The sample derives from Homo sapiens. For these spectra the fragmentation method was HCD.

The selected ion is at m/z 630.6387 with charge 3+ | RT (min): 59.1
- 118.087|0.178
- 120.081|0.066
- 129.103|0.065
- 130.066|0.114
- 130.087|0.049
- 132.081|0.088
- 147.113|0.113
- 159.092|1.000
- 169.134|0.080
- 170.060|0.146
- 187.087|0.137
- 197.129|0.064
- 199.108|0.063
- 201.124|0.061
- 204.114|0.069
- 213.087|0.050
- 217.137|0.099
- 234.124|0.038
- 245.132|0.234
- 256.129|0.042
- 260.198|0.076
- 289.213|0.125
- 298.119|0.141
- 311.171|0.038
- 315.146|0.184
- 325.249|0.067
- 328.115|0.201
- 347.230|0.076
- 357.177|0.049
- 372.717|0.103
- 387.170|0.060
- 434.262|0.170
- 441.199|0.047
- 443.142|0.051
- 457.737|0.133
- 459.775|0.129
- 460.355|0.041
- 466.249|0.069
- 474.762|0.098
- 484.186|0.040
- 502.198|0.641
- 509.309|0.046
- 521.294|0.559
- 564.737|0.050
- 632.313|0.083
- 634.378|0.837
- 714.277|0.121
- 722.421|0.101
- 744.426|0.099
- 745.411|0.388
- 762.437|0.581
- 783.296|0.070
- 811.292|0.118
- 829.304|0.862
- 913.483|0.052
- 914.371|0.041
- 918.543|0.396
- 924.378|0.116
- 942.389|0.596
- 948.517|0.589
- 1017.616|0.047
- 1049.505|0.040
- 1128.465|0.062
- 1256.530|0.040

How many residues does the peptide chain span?
It contains 17 residues.

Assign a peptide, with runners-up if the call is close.
1) PTGMDPDDIWQLSSSLK [99%]

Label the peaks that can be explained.
mz,ion
159.09,imm W
829.30,b8
634.38,y6
502.20,b5
942.39,b9
948.52,y8
762.44,y7
521.29,y5
745.41,y7-17
328.12,internal-DPD
315.15,internal-WQ
434.26,y4
714.28,b7
811.29,b8-18
924.38,b9-18
147.11,y1
372.72,y7-18^2
744.43,y7-18
474.76,y8^2
347.23,y3
260.20,y2
466.25,y8-17^2
129.10,y1-18
199.11,b2
1128.47,b10
201.12,internal-LS
387.17,b4
443.14,internal-DPDD
213.09,internal-DP
130.09,y1-17
441.20,internal-PDDI
256.13,b3
484.19,b5-18
1256.53,b11